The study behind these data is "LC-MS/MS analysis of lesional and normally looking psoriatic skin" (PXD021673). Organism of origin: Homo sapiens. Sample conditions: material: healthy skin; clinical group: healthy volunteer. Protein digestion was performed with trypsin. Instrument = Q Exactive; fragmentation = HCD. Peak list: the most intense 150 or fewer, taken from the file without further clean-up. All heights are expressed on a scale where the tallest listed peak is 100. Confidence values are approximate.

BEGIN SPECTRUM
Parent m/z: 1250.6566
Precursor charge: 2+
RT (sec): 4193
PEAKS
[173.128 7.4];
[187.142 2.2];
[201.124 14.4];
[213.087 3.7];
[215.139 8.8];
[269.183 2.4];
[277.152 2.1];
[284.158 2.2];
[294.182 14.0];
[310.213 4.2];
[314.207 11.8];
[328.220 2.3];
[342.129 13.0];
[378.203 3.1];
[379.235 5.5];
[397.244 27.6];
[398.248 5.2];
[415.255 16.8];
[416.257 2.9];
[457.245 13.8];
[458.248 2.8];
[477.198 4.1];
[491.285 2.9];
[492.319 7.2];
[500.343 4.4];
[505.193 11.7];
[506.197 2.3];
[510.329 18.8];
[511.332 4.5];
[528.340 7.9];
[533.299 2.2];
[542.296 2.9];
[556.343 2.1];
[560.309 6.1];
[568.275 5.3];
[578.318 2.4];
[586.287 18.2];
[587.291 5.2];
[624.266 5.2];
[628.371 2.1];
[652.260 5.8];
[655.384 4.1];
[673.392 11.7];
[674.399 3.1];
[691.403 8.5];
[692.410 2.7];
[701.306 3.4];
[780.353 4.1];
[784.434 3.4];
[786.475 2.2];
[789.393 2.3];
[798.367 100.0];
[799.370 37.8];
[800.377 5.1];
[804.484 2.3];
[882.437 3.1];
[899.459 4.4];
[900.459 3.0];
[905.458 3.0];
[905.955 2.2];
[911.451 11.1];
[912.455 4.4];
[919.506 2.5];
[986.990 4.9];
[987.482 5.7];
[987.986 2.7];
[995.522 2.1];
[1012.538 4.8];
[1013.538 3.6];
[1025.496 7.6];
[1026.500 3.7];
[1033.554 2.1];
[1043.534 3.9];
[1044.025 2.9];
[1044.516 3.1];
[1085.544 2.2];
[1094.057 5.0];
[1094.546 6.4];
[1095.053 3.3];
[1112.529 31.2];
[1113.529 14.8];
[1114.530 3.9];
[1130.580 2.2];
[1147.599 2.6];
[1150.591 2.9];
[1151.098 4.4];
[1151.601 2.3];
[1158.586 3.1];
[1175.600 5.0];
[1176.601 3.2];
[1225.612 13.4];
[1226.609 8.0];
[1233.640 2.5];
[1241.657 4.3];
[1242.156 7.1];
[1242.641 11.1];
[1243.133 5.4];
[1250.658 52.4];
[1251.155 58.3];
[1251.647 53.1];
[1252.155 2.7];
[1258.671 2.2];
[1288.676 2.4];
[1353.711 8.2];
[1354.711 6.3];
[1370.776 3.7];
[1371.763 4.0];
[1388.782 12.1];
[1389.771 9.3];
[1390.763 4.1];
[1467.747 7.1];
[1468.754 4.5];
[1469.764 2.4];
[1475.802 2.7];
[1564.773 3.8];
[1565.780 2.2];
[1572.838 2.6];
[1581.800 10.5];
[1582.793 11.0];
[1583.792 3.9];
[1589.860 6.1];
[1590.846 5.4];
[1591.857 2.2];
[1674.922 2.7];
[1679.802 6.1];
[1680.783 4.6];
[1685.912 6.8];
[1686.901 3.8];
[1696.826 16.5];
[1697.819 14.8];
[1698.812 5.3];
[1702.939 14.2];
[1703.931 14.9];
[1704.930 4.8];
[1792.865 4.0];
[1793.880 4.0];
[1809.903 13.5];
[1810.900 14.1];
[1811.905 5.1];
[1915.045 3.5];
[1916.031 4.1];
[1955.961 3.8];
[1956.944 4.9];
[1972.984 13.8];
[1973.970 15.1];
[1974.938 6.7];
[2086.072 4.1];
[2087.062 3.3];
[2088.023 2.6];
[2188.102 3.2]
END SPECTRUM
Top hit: SLLTLYLDNNKISNIPDEYFK (0.99)
Formula: C115H178N26O36
Monoisotopic mass: 2499.2897 Da
Error: +3.6 ppm
Explained intensity: 82%
Bonds covered: 17 of 20
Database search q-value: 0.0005
Taxon: Homo sapiens
Precursor neutral mass: 2499.299 Da
Order taken from the database: S1-L2, P16-D17, F20-K21
Matched peaks: 294.182 is y2, 457.245 is y3, 586.287 is y4, 798.367 is y6, 911.451 is y7, 1025.496 is y8, 1112.529 is y9, 1225.612 is y10, 1353.711 is y11, 1467.747 is y12, 1581.800 is y13, 1696.826 is y14, 1809.903 is y15, 905.458 is y15 2+, 1972.984 is y16, 986.990 is y16 2+, 2086.072 is y17, 1043.534 is y17 2+, 1094.057 is y18 2+, 1150.591 is y19 2+, 201.124 is b2, 314.207 is b3, 415.255 is b4, 528.340 is b5, 691.403 is b6, 804.484 is b7, 919.506 is b8, 1033.554 is b9, 1147.599 is b10, 1388.782 is b12, 1475.802 is b13, 1589.860 is b14, 1702.939 is b15, 277.152 is y2-NH3, 568.275 is y4-H2O, 780.353 is y6-H2O, 1564.773 is y13-NH3, 1679.802 is y14-NH3, 1792.865 is y15-NH3, 1955.961 is y16-NH3, 1085.544 is y18-NH3 2+, 397.244 is b4-H2O, 510.329 is b5-H2O, 673.392 is b6-H2O, 786.475 is b7-H2O, 1130.580 is b10-NH3, 1258.671 is b11-NH3, 1370.776 is b12-H2O, 1371.763 is b12-NH3, 1572.838 is b14-NH3, 1685.912 is b15-NH3, 173.128 is a2, 500.343 is a5, 1241.657 is precursor-H2O 2+, 1250.658 is precursor 2+, 213.087 is internal PD, 215.139 is internal LT, 342.129 is internal PDE, 378.203 is internal TLY, 491.285 is internal LTLY, 505.193 is internal PDEY, 652.260 is internal PDEYF, 398.248 is b4-H2O 13C, 416.257 is b4 13C, 458.248 is y3 13C, 506.197 is internal PDEY 13C, 511.332 is b5-H2O 13C, 587.291 is y4 13C, 674.399 is b6-H2O 13C, 692.410 is b6 13C, 799.370 is y6 13C, 800.377 is y6 13C2, 905.955 is y15 2+ 13C, 912.455 is y7 13C, 1026.500 is y8 13C, 1113.529 is y9 13C, 1114.530 is y9 13C2, 1151.098 is y19 2+ 13C, 1151.601 is y19 2+ 13C2, 1226.609 is y10 13C, 1242.156 is precursor-H2O 2+ 13C, 1251.155 is precursor 2+ 13C, 1251.647 is precursor 2+ 13C2, 1252.155 is precursor 2+ 13C3, 1354.711 is y11 13C, 1468.754 is y12 13C, 1469.764 is y12 13C2, 1565.780 is y13-NH3 13C, 1582.793 is y13 13C, 1583.792 is y13 13C2, 1697.819 is y14 13C, 1698.812 is y14 13C2, 1703.931 is b15 13C, 1704.930 is b15 13C2, 1793.880 is y15-NH3 13C, 1810.900 is y15 13C, 1811.905 is y15 13C2, 2087.062 is y17 13C